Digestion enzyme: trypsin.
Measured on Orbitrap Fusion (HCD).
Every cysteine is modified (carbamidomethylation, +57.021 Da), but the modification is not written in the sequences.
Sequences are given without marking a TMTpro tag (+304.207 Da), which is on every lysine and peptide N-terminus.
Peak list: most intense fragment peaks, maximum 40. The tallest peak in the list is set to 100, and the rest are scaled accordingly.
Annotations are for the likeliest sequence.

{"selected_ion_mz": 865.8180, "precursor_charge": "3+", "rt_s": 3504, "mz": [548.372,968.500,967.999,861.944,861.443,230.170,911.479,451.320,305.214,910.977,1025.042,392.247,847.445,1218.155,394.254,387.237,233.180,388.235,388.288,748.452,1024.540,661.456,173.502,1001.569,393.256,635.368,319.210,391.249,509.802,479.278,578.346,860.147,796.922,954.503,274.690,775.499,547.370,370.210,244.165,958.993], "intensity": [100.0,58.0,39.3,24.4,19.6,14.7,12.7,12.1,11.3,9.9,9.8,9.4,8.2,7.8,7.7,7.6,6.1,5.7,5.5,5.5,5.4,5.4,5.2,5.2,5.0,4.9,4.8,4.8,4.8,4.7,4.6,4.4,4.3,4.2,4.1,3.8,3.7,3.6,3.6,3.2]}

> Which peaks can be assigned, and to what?
y1 +K = 451.32 | y2 +P = 548.37 | y2^2+ = 274.69 | y3 +I = 661.46 | y4 +N = 775.50 | b1 +S = 392.25 | b2 +S = 479.28 | b3 +V = 578.35 | b4 +G = 635.37 | b5 +I = 748.45 | b7^2+ +NR = 509.80 | b13^2+ = 796.92 | b14^2+ +E = 861.44 | b15^2+ +V = 910.98 | b16^2+ +N = 968.00 | b17^2+ +I = 1024.54 | b7-17 = 1001.57 | b16-18^2+ = 958.99 | parent-17^3+ = 860.15 | cleaved tag = 305.21 | b14^2+ iso1 = 861.94 | b15^2+ iso1 = 911.48 | b16^2+ iso1 = 968.50 | b17^2+ iso1 = 1025.04

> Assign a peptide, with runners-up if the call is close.
SSVGINRPTMSASEVNIPK
Probability correct: 99%

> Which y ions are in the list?
y1, y2, y3 and y4.

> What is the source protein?
DDHD domain containing 2 (Ddhd2, D3ZJ91), residues 446 to 464 (shared; other genes: 1).

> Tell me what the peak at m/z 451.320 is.
m/z 451.320 is assigned as y1, that is, the last residue (K), charge 1+.